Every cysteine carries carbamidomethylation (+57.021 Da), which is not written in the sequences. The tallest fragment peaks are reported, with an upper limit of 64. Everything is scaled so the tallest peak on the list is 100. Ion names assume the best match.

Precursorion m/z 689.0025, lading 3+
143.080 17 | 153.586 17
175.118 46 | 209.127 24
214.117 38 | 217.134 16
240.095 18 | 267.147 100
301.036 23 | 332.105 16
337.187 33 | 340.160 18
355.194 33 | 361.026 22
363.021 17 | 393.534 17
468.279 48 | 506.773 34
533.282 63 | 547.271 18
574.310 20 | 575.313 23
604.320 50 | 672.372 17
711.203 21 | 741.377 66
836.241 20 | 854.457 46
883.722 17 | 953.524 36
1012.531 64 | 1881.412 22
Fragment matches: 175.118: y1, 533.282: y5, 267.147: y5++, 604.320: y6, 741.377: y7, 854.457: y8, 953.524: y9, 332.105: int(DES)
Proposed peptide: FFDESGGMQLVLHAPFGGR [very likely]
Molecular formula: C94H137N25O26S; Mass error: -1.5 ppm; Share of listed intensity explained: 41%; Protein match: Putative ATP-dependent DNA helicase Lhr (NITMOv2_1042, A0A0K2G950)

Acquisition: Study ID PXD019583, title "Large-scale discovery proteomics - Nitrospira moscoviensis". Sampled organism(s): Nitrospira moscoviensis. Digest: trypsin. The instrument in this experiment was Q Exactive.